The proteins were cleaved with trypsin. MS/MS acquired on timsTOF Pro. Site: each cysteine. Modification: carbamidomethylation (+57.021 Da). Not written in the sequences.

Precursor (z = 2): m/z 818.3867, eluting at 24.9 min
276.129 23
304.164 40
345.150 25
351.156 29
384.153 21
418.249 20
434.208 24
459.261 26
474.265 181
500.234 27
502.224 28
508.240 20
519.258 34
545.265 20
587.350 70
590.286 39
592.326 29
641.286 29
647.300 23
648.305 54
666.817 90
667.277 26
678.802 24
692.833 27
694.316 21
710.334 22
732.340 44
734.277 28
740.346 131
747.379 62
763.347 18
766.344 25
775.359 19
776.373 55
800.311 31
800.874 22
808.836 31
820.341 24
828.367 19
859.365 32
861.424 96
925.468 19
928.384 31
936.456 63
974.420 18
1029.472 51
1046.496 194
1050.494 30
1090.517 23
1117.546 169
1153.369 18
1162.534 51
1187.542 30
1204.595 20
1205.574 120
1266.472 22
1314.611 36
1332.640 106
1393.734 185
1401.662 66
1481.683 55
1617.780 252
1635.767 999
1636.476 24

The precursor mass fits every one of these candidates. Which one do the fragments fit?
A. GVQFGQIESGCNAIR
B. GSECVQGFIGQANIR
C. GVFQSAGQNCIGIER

Best fit: C

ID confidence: 0.99
Peak labels: [(304.164, "b3"), (474.265, "y4"), (502.224, "b5-NH3"), (519.258, "b5"), (587.350, "y5"), (590.286, "b6"), (666.817, "y12^2"), (740.346, "y13^2"), (747.379, "y6"), (775.359, "b8"), (861.424, "y7"), (1029.472, "y9-NH3"), (1046.496, "y9"), (1117.546, "y10"), (1162.534, "b11"), (1187.542, "y11-NH3"), (1204.595, "y11"), (1314.611, "b13-H2O"), (1332.640, "b13")]